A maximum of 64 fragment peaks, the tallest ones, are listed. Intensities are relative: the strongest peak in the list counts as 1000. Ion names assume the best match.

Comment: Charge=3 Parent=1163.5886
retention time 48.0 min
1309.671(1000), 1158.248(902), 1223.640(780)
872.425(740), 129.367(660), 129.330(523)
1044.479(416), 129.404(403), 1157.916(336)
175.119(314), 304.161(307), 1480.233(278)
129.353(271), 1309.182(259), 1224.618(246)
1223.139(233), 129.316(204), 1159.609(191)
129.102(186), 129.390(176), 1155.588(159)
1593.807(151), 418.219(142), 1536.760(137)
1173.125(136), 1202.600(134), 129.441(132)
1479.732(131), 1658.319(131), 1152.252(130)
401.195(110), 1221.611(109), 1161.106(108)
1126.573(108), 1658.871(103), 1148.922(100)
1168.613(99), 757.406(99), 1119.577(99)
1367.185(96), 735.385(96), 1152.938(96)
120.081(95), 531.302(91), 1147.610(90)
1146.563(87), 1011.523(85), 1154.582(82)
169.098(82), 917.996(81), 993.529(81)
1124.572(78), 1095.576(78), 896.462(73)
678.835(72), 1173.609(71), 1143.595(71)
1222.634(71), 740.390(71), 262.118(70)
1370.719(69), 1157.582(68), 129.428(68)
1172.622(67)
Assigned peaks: {"1158.248": "precursor-NH3^3+ iso1", "872.425": "b7", "1044.479": "b9", "1157.916": "precursor-NH3^3+", "175.119": "y1", "304.161": "y2", "1480.233": "y27^2+ iso1", "1309.182": "y24^2+", "1223.139": "y22^2+", "418.219": "b3", "1173.125": "y21^2+ iso1", "1479.732": "y27^2+", "401.195": "b3-NH3", "1126.573": "b22^2+", "757.406": "b6", "120.081": "Imm-F", "531.302": "b4", "262.118": "b2", "1157.582": "precursor-H2O^3+", "1172.622": "y21^2+"}
Candidate: NFRLPEDGDTPIIMVGPGTGIAPFRAFWEER
Posterior probability: 90%
Other candidates: none in contention
Molecular formula: C159H238N42O45S | Intensity explained: 39% | Cleavages seen: 10 of 30 | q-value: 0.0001 | From protein: assimilatory sulfite reductase (NADPH) (Amuc_0631, B2UPJ1) | Position in protein: 222-252 | Organism: Akkermansia muciniphila | Residues the ladder does not order: N1-F2, P5-E6, G8-D9, P11-A22, P23-E29

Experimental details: The material is from Akkermansia muciniphila ATCC BAA-835. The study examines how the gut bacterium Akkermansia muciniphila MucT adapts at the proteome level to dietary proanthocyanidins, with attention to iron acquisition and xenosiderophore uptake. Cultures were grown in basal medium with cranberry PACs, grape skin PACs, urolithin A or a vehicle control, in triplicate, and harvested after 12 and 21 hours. Recorded for this sample: strain: MucT (ATCC BAA-835); material: cells; medium: basal medium; treatment: vehicle control; time: 12 h. Enzymatic digestion was performed using trypsin. Mass spectrometer: Orbitrap Exploris 480. Fragmentation method: HCD.